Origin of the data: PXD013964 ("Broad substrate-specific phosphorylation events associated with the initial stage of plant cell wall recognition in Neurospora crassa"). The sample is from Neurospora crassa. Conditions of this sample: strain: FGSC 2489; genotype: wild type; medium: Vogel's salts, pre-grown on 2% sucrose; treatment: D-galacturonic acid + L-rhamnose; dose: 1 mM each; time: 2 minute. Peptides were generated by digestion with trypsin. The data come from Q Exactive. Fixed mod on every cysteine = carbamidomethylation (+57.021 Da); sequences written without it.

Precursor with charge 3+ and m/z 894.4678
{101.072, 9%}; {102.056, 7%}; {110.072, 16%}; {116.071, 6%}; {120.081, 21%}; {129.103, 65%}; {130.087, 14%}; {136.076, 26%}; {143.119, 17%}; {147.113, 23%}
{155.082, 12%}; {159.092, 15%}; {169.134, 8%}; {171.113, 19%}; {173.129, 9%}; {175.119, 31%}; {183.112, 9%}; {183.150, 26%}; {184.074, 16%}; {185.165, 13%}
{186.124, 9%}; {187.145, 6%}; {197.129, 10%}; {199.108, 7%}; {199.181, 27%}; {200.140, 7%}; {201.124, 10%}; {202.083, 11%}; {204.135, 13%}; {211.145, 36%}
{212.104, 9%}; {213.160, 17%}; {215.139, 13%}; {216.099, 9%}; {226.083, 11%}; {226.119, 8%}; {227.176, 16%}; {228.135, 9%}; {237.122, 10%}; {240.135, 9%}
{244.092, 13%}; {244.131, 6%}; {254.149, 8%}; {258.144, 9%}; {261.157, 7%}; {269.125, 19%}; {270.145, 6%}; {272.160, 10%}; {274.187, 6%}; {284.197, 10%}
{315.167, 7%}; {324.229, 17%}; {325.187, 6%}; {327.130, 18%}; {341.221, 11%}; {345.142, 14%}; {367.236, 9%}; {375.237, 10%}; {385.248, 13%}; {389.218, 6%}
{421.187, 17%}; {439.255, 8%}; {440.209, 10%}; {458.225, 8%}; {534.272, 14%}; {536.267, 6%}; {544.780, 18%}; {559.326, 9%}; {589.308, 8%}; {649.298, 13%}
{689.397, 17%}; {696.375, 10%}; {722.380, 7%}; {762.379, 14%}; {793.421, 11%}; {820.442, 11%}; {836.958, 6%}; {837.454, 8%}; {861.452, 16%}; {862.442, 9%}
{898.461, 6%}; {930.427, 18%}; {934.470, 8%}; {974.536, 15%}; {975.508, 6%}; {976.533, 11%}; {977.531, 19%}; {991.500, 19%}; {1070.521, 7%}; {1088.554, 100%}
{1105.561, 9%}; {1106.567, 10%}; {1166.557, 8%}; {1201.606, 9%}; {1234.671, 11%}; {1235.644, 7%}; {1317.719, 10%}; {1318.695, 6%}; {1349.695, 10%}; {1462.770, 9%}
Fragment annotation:
mz,ion
143.119,a2
171.113,b2
175.119,y1
254.149,int. GLT-H2O
269.125,int. PGN
272.160,int. GLT
284.197,b3
315.167,int. NIS
325.187,int. NLP
367.236,b4-H2O
375.237,y3
385.248,b4
536.267,y10-NH3^2+
544.780,y10^2+
689.397,y6
793.421,b8-H2O
820.442,y7
898.461,b9
934.470,y8
991.500,y9
1070.521,y10-H2O
1088.554,y10
1349.695,b14-NH3
Likeliest peptide: LGLTPNTNSPGNISNLPGNMSNLSLR (confidence 0.90)
Precursor error: +7.9 ppm
Intensity explained: 28%
Bonds covered: 11 of 25
Protein: non-specific serine/threonine protein kinase (vel, Q7RYQ4)
Protein's organism: Neurospora crassa
Measured neutral mass: 2680.382 Da
Order not shown by the fragments: L1-G2, P5-S9, P10-L16, S21-L23, S24-L25